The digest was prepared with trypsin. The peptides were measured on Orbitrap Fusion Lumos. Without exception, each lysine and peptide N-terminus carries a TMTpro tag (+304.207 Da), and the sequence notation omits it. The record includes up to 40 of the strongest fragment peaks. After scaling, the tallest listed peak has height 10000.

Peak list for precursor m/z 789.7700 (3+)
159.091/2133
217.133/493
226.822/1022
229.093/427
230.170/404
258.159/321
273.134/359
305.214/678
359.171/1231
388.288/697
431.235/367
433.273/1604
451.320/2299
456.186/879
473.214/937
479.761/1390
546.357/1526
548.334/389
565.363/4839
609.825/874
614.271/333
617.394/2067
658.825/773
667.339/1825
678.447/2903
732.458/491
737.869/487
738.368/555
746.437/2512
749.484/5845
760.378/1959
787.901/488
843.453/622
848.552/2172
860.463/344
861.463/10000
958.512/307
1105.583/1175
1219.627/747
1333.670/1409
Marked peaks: 159.09 is immonium W | 229.09 is internal NN | 305.21 is cleaved tag | 359.17 is internal PFN | 433.27 is b1 | 451.32 is y1 | 473.21 is internal PFNN | 546.36 is b2 | 548.33 is y2-NH3 | 565.36 is y2 | 617.39 is b3 | 678.45 is y3 | 732.46 is y4-NH3 | 746.44 is b4 | 749.48 is y4 | 843.45 is b5-H2O | 848.55 is y5 | 861.46 is b5 | 958.51 is b6 | 1105.58 is b7 | 1219.63 is b8 | 1333.67 is b9
Peptide call: QLAEDPFNNWVALNK
Posterior probability: 99%
Modifications: only the fixed ones | Molecular formula: C96[13C]14H169N23[15N]4O30 | Calculated mass: 2366.2880 Da | Error: +0.1 ppm | Bond coverage: 14 of 14 | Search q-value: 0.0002 | Observed mass: 2366.288 Da